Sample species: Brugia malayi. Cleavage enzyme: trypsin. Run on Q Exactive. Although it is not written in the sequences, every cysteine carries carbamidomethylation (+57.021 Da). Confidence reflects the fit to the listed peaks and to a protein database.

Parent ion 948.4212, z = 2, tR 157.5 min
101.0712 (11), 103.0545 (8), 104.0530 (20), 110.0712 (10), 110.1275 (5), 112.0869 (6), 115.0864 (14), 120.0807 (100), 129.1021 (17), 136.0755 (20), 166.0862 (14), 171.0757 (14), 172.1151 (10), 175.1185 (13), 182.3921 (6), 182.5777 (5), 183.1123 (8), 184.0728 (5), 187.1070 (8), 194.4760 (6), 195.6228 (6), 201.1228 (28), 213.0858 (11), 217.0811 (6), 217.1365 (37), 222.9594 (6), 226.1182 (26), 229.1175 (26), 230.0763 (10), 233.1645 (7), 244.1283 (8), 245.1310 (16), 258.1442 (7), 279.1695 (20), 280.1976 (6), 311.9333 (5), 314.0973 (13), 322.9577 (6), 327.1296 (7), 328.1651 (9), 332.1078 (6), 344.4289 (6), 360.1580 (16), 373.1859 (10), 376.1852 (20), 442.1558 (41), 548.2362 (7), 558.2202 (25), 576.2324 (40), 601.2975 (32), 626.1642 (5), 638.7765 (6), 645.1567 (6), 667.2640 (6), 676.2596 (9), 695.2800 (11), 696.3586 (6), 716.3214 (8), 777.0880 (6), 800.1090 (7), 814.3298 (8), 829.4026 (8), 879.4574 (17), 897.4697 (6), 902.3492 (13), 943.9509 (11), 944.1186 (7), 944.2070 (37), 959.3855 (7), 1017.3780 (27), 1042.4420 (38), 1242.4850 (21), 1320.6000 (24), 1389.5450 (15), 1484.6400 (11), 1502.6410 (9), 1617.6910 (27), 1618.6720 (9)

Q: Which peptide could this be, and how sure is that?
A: MIDSEPDNDPQFLDLF (99%)

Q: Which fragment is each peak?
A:
ion	m/z
imm F	120.08
int(PDND)	442.16
b5	576.23
a2	217.14
int(PQFLD)	601.30
int(ID-28)	201.12
b9	1017.38
int(PQ)	226.12
int(ID)	229.12
b5-18	558.22
y11	1320.60
b11	1242.49
y3-18	376.19
imm M	104.05
y2	279.17
y7	879.46
b3	360.16
b2	245.13
b12	1389.55
y1	166.09
b8	902.35
int(DSE-18)	314.10
int(PD)	213.09
b13-18	1484.64
imm Q	101.07
int(PQF)	373.19
int(DN)	230.08
b13	1502.64
a5	548.24
int(PDN)	327.13
int(DSE)	332.11
int(PDNDPQ)	667.26
int(SE)	217.08

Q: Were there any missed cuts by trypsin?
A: There are none.